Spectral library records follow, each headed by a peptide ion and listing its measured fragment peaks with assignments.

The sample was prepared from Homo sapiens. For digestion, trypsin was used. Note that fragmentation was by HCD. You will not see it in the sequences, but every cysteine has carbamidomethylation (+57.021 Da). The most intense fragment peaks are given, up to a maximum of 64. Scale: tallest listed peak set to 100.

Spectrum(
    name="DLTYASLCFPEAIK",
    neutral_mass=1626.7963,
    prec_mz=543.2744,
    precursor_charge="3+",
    peaks=[(101.071, 9), (102.055, 5, "Imm-E"), (120.081, 100, "Imm-F"), (129.102, 15, "y_1-H2O"), (130.086, 9, "y_1-NH3"), (133.043, 39, "Imm-C(cam)"), (136.075, 23, "Imm-Y"), (137.116, 4), (141.102, 5), (143.118, 5), (147.112, 22, "y_1"), (155.127, 4), (159.076, 5, "int AS"), (159.091, 5), (173.128, 10), (175.119, 5), (183.113, 7), (191.119, 5), (199.180, 7), (201.123, 87, "a_2"), (207.113, 5), (215.138, 6, "int LT"), (227.103, 8, "int PE"), (229.118, 26, "b_2"), (233.165, 5), (235.111, 5), (237.123, 27, "int TY-CO"), (254.195, 8), (260.195, 6, "y_2"), (261.160, 5), (265.118, 15, "int TY"), (279.167, 15, "y_5++"), (280.109, 8, "int CF-CO"), (298.139, 22, "int PEA"), (308.106, 4, "int CF"), (312.154, 10, "b_3-H2O"), (321.022, 4), (330.165, 9, "b_3"), (331.232, 11, "y_3"), (335.146, 4), (336.154, 6, "int TYA"), (369.221, 4), (383.229, 7), (411.224, 10, "int PEAI"), (432.717, 6, "y_7++"), (460.278, 5, "y_4"), (468.287, 6), (475.206, 5), (557.328, 67, "y_5"), (561.918, 9), (564.265, 5, "b_5"), (579.925, 19), (581.375, 5), (615.268, 4), (633.287, 11, "b_6-H2O"), (651.286, 5), (704.396, 30, "y_6"), (728.454, 10), (746.367, 5, "b_7-H2O"), (827.509, 7), (864.427, 27, "y_7"), (1064.545, 6, "y_9"), (1065.534, 5), (1135.585, 8, "y_10")]
)
Posterior probability: 0.99

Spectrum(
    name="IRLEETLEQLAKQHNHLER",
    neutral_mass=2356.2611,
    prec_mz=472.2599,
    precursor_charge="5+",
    peaks=[(101.072, 25, "Imm-Q"), (102.056, 75, "Imm-E"), (110.072, 49, "Imm-H"), (120.081, 55), (129.066, 34), (129.103, 100), (130.050, 12), (136.076, 21), (143.118, 12), (147.113, 14), (175.119, 63, "y_1"), (187.144, 60, "int TL-CO"), (197.129, 18, "int TL-H2O"), (200.140, 20, "int AK"), (201.124, 10), (211.143, 11), (215.139, 46, "int TL"), (240.098, 23, "int EQ-H2O"), (243.134, 26, "int LE"), (253.166, 80, "b_2-NH3"), (258.108, 22, "int EQ"), (270.193, 49, "b_2"), (304.161, 16, "y_2"), (353.182, 15, "int LEQ-H2O"), (371.194, 10, "int LEQ"), (383.276, 19, "b_3"), (399.235, 17, "y_3-H2O"), (403.206, 12, "y_6++"), (405.247, 16), (417.246, 31, "y_3"), (444.273, 46), (452.584, 17), (452.909, 15), (455.118, 13), (458.230, 22, "y_7-H2O++"), (458.721, 23, "y_7-NH3++"), (484.325, 31, "a_4"), (489.919, 10), (490.253, 13), (495.596, 31), (512.320, 77, "b_4"), (515.331, 13), (528.278, 10, "int RLEE"), (531.285, 35, "y_8++"), (554.307, 32, "y_4"), (566.801, 40, "y_9++"), (613.368, 23, "a_5"), (623.344, 44, "y_10++"), (641.362, 43, "b_5"), (668.348, 42, "y_5"), (670.354, 12), (678.370, 12, "y_11-H2O++"), (678.866, 28, "y_11-NH3++"), (687.368, 15, "y_11++"), (714.409, 10), (724.398, 17, "b_6-H2O"), (742.419, 18, "b_6"), (742.883, 11, "y_12-H2O++"), (743.395, 19), (752.396, 14), (805.405, 56, "y_6"), (916.433, 12, "y_7-NH3"), (933.470, 29, "y_7"), (934.456, 15)]
)
Posterior probability: 0.99